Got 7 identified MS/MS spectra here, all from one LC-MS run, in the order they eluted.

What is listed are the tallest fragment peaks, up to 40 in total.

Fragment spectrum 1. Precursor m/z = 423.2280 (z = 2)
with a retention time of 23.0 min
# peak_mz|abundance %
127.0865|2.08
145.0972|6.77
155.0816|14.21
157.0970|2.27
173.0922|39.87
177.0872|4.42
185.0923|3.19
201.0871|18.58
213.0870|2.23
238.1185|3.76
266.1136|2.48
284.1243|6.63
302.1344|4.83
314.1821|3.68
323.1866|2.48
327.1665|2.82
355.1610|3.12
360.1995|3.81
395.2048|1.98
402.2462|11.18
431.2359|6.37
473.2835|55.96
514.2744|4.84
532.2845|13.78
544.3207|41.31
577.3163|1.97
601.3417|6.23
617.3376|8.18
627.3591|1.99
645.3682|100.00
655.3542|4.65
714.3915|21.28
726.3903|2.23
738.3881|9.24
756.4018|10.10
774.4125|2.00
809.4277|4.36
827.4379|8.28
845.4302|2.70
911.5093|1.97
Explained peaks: y3 +NRI 402.2462, y4 +A 473.2835, y5 +A 544.3207, y6 +T 645.3682, y6 2+ 323.1866, y7 +E 774.4125, b2 +AE 201.0871, b3 +T 302.1344, y6-H2O 627.3591, y6-H2O 2+ 314.1821, y7-H2O 756.4018, b3-H2O 284.1243, b4-H2O 355.1610, a2 173.0922
Suggested sequence: AETAANRI [very strong, 99%]
Elemental formula: C34H60N12O13
Precursor mass error: +1.4 ppm
Observed mass: 844.441 Da

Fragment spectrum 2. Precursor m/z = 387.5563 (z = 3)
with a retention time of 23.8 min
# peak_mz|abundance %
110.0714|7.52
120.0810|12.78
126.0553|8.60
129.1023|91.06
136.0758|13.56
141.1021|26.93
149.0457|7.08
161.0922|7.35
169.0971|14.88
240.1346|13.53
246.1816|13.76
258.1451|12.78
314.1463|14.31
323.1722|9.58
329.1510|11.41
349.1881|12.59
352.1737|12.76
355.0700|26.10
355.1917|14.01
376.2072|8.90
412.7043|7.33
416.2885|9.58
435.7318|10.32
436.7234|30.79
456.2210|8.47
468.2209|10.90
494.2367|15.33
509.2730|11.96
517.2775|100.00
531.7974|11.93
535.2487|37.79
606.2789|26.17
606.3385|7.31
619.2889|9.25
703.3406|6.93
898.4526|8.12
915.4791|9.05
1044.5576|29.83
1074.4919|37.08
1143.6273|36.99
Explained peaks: y2 +KV 246.1816, y4 +GL 416.2885, b2 +KE 258.1451, b8 915.4791, b2-H2O 240.1346, b8-NH3 898.4526
Suggested sequence: KEKEETGLKV [strong, 90%]
Elemental formula: C50H89N13O18
Precursor mass error: +1.9 ppm
Observed mass: 1159.647 Da

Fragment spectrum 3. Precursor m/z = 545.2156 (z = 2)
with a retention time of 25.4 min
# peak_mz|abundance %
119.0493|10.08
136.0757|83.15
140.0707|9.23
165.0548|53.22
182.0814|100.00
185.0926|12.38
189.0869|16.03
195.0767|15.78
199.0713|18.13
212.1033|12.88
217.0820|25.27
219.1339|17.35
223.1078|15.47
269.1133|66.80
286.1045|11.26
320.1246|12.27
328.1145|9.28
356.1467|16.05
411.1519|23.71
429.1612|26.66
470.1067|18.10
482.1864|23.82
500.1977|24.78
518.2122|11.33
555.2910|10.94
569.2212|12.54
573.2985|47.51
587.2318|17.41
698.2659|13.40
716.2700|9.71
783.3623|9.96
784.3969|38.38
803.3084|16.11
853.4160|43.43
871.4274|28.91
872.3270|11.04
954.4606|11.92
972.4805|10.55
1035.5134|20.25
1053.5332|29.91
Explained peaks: y1 +Y 182.0814, y2 +S 269.1133, y3 +S 356.1467, b5 518.2122, b3-H2O 328.1145, b4-H2O 429.1612, b5-H2O 500.1977, b6-H2O 587.2318, b7-H2O 716.2700, b8-H2O 803.3084, imm. Y 136.0757
Suggested sequence: ETDTASESSY [strong, 90%]
Elemental formula: C43H64N10O23
Precursor mass error: +1.9 ppm
Observed mass: 1088.417 Da

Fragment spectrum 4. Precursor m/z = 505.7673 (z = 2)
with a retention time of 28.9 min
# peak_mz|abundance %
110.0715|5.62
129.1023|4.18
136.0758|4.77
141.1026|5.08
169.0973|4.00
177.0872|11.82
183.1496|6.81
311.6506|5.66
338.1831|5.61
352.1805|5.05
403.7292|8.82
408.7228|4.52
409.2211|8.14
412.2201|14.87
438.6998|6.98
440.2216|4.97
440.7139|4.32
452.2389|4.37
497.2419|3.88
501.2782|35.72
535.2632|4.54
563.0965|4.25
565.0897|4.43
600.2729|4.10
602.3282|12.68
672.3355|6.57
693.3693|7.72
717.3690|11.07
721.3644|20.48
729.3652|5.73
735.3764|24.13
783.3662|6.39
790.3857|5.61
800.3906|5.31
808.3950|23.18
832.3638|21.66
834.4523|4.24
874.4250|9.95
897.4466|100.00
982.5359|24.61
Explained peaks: y2 +SA 177.0872, y7 672.3355, y8 +Q 800.3906, y9 +P 897.4466, b7 735.3764, b8 +V 834.4523, y8-NH3 783.3662, y9-H2O 2+ 440.2216, y9-NH3 2+ 440.7139, b7-H2O 717.3690, b8-H2O 2+ 408.7228, b8-NH3 2+ 409.2211, b9-H2O 2+ 452.2389, a2 183.1496, internal-PQATH 535.2632, imm. H 110.0715
Suggested sequence: IPQATHSVSA [very strong, 99%]
Elemental formula: C43H71N13O15
Precursor mass error: +0.8 ppm
Observed mass: 1009.520 Da

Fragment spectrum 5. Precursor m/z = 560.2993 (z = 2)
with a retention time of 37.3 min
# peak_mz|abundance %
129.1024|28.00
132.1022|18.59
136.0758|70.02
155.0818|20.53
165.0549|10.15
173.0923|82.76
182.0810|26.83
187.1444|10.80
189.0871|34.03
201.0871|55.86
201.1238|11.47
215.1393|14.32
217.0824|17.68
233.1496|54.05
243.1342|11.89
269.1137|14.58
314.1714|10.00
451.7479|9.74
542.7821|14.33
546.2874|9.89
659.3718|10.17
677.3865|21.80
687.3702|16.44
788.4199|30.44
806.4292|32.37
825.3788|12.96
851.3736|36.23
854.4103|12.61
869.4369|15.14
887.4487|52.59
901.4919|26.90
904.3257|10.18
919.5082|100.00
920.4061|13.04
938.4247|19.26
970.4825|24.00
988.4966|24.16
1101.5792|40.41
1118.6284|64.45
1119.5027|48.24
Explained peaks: y1 +I 132.1022, y2 +T 233.1496, y6 677.3865, y7 +E 806.4292, y8 +L 919.5082, b2 +AE 201.0871, b3 +L 314.1714, b8 887.4487, b9 +T 988.4966, y2-H2O 215.1393, y6-H2O 659.3718, y7-H2O 788.4199, y8-H2O 901.4919, y8-NH3 2+ 451.7479, b8-H2O 869.4369, b9-H2O 970.4825, a2 173.0923, internal-ST 189.0871, internal-EL 243.1342
Suggested sequence: AELEKSTQTI [very strong, 99%]
Elemental formula: C47H82N12O19
Precursor mass error: +1.9 ppm
Observed mass: 1118.584 Da

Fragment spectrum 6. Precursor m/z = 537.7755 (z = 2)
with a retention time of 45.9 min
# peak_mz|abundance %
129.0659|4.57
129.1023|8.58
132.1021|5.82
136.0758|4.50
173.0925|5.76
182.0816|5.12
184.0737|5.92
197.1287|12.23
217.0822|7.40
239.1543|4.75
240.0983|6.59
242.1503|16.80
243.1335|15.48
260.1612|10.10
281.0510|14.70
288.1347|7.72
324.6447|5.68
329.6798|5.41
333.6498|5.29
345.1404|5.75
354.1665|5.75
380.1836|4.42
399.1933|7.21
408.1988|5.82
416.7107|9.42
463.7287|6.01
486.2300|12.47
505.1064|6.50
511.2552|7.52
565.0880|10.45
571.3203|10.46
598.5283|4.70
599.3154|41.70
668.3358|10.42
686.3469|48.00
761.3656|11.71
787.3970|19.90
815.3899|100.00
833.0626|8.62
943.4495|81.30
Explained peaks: y1 +I 132.1021, y2 +Q 260.1612, b4 486.2300, b5 +L 599.3154, b6 +S 686.3469, b7 +E 815.3899, b7 2+ 408.1988, b8 +Q 943.4495, y2-H2O 242.1503, y2-NH3 243.1335, b6-H2O 668.3358, b7-H2O 2+ 399.1933, a2 173.0925, a5 571.3203, a7 787.3970, internal-SE 217.0822, internal-SEQ 345.1404
Suggested sequence: AERELSEQI [very strong, 99%]
Elemental formula: C44H75N13O18
Precursor mass error: +1.1 ppm
Observed mass: 1073.536 Da

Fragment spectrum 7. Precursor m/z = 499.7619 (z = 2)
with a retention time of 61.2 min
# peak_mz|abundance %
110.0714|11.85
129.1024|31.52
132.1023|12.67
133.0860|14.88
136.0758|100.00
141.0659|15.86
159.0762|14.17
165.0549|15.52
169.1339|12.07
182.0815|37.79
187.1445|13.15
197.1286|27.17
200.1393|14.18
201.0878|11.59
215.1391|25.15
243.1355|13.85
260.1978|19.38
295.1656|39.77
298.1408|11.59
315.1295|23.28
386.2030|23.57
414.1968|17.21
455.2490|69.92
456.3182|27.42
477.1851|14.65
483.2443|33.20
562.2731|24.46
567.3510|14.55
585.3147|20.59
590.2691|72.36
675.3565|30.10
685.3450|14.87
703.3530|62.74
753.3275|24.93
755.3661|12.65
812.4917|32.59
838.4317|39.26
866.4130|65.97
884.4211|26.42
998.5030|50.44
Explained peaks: y1 +I 132.1023, y5 585.3147, b2 +AE 201.0878, b3 +N 315.1295, b4 +V 414.1968, y2-NH3 243.1355, a4 386.2030
Suggested sequence: AENVPVEQI [strong, 90%]
Elemental formula: C43H71N11O16
Precursor mass error: +1.2 ppm
Observed mass: 997.509 Da

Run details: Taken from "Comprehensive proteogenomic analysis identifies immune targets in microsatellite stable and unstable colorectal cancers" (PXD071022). Source species: Homo sapiens. HLA class I immunopeptidomics of primary colorectal tumours was combined with matched RNA-seq. The aim was to find tumour-associated and aberrantly expressed tumour-specific antigens, and to test whether microsatellite-stable tumours are antigen poor compared with microsatellite-unstable ones. Each tumour gave one immunoprecipitation, injected twice. Experimental condition: material: primary tumor tissue (large intestine); clinical group: mucinous adenocarcinoma; extract: HLA class I peptides (W6/32 immunoprecipitation). Digestion: none; peptides measured without protease treatment. The peptides were measured on Orbitrap Ascend.